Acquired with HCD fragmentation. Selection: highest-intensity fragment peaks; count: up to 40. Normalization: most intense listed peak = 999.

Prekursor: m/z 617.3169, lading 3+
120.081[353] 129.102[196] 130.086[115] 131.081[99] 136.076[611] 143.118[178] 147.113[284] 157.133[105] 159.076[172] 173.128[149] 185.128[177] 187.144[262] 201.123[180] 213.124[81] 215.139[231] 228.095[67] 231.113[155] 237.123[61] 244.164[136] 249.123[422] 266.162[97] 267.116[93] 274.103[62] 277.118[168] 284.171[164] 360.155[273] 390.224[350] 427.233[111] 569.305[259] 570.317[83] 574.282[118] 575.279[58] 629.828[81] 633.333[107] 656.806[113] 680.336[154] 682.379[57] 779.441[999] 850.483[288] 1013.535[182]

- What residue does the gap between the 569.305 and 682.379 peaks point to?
  The step is 113.074; leucine or isoleucine (L/I) has residue mass 113.084 and matches it.

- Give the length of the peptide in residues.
  Number of residues: 17.

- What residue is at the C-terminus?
  K, that is, lysine.

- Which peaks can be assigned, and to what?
  m/z 147.113: y(1) +K
m/z 284.171: y(2) +H
m/z 569.305: y(5) +GEV
m/z 682.379: y(6) +I
m/z 779.441: y(7) +P
m/z 390.224: y(7)^2
m/z 850.483: y(8) +A
m/z 1013.535: y(9) +Y
m/z 629.828: y(12)^2 +GST
m/z 680.336: y(13)^2 +T
m/z 277.118: b(2) +EF
m/z 129.102: y(1)-H2O
m/z 130.086: y(1)-NH3
m/z 266.162: y(2)-H2O
m/z 360.155: b(3)-H2O
m/z 574.282: b(5)-H2O
m/z 249.123: a(2)
m/z 131.081: internal-TG-CO
m/z 159.076: internal-TG
m/z 187.144: internal-TI-CO
m/z 215.139: internal-TI
m/z 633.333: internal-PIGEVH
m/z 120.081: F immonium
m/z 136.076: Y immonium

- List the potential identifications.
  EFTITGSTYAPIGEVHK, 0.99

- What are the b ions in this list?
  b2.